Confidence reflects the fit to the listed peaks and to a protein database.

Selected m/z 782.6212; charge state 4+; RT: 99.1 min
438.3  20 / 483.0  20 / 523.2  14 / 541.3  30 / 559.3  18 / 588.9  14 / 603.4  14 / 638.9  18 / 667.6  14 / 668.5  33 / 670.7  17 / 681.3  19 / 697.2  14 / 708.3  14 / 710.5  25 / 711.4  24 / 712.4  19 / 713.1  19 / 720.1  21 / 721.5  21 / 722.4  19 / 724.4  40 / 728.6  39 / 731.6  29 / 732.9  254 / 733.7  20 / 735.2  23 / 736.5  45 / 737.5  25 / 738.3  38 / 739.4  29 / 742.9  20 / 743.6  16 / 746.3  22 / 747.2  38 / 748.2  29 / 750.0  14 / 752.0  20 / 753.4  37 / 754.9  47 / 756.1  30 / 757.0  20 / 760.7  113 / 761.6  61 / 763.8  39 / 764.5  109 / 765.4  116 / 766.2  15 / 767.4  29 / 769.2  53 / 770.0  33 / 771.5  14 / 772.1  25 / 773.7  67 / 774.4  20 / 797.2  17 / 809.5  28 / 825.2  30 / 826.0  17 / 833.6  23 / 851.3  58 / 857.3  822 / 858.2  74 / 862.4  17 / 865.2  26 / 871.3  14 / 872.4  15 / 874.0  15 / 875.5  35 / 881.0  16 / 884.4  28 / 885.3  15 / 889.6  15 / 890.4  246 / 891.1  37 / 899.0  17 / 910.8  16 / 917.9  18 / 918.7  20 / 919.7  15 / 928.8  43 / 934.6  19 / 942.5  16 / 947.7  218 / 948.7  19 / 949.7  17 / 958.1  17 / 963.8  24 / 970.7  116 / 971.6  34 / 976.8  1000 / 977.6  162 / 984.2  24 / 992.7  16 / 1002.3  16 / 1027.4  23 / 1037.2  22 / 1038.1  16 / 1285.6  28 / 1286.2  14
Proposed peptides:
1) AESGDVPVYHHTGAVEQSSSVDGDETLGRK (99%)
Monoisotopic mass: 3126.4490 Da
Error: +2.1 ppm
Bonds covered: 4 of 29
Protein: PTS system, fructose-specific IIC component (SAMN02745229_00588, A0A1M5TQ28)
Protein's organism: Butyrivibrio fibrisolvens
Order not fixed by the main ion series: A1-S3, G4-V6, P7-V15, E16-D22, G23-K30
Fragment ions:
b15++: 760.7
y24+++: 857.3
y8: 875.5
y25+++ or a9: 890.4
y27+++: 947.7
y28-H2O+++: 970.7
b19++ or y28+++: 976.8

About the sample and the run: Experimental condition: medium: YCFA medium. The sample was digested using trypsin. Fragmentation used: CID. Fragments were measured at unit resolution, so match them within 0.5 m/z.